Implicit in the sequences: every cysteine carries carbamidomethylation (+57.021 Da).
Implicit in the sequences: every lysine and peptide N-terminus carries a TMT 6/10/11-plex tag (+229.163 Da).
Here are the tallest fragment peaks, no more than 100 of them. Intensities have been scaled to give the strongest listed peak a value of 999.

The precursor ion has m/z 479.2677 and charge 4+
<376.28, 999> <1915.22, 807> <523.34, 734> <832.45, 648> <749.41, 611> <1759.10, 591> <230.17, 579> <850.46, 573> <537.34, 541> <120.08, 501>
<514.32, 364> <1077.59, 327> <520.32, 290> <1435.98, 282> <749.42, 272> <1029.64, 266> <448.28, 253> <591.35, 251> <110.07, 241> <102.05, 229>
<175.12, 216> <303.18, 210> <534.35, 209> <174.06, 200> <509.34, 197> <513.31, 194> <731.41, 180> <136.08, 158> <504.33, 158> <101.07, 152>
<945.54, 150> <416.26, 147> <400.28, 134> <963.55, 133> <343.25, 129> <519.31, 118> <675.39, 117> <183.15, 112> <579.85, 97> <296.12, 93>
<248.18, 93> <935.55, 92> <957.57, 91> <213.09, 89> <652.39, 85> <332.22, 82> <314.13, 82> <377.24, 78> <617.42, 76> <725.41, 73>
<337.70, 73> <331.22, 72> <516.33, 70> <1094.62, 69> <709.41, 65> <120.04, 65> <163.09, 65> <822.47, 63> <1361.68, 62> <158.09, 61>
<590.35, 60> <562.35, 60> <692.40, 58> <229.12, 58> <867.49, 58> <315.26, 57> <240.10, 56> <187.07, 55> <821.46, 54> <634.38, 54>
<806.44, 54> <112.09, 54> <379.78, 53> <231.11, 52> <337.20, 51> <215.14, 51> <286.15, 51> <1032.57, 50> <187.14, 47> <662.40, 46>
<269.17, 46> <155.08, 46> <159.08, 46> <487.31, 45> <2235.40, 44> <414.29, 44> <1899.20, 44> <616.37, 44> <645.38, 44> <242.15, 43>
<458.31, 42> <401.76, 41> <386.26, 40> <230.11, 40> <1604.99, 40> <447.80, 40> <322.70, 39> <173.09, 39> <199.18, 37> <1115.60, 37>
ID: LGHPDTLNQGEFK [high, 99%]
Modified residues: only the fixed ones
Precursor mass error: +0.2 ppm
Share of listed intensity explained: 50%
Cleavages seen: 11 of 12
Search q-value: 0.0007
From protein: Protein S100-A9 (S100A9, P06702)
Position in protein: 26-38
Organism: Homo sapiens
Measured neutral mass: 1913.042 Da
Annotation:
m/z 101.07: Q immonium
m/z 102.05: E immonium
m/z 110.07: H immonium
m/z 120.08: F immonium
m/z 159.08: int(GE-CO)
m/z 187.07: int(GE)
m/z 187.14: int(TL-CO)
m/z 213.09: int(PD)
m/z 215.14: int(TL)
m/z 230.17: intact tag
m/z 269.17: b3++
m/z 296.12: int(PDT-H2O)
m/z 314.13: int(PDT)
m/z 315.26: a1
m/z 343.25: b1
m/z 376.28: y1
m/z 400.28: b2
m/z 509.34: a3
m/z 523.34: y2
m/z 537.34: b3
m/z 634.38: y3-H2O
m/z 652.39: y3
m/z 709.41: y4
m/z 731.41: b5-H2O
m/z 749.41: b5
m/z 822.47: a6
m/z 832.45: b6-H2O
m/z 850.46: b6
m/z 935.55: a7
m/z 945.54: b7-H2O
m/z 963.55: b7
m/z 1077.59: b8

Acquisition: Sample from Homo sapiens. Proteins were digested with trypsin. The data come from Q Exactive HF-X. Fragments with a clear isotope pattern were recalculated as singly charged ions.